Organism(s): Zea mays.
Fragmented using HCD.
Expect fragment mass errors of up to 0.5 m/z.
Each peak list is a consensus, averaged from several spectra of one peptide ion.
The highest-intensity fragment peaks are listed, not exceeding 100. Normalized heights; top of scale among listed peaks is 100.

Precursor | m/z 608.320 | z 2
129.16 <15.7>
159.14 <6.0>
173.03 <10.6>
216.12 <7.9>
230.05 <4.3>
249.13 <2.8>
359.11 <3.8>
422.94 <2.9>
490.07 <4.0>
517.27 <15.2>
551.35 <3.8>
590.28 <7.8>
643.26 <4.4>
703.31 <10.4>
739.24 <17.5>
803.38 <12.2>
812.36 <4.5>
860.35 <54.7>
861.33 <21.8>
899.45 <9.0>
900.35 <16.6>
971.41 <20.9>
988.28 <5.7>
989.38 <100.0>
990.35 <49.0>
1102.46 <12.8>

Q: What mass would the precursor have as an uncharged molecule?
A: Evaluating 2 × (m/z − 1.00728) gives 1214.625 Da.

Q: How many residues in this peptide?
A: The peptide is 11 residues long.

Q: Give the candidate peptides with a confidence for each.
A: {"LLEGTNAQDVR": "confident, 99%"}

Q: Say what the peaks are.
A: 517.27 is y4; 803.38 is y7; 860.35 is y8; 989.38 is y9; 1102.46 is y10; 971.41 is y9-H2O; 861.33 is y8 M+1; 990.35 is y9 M+1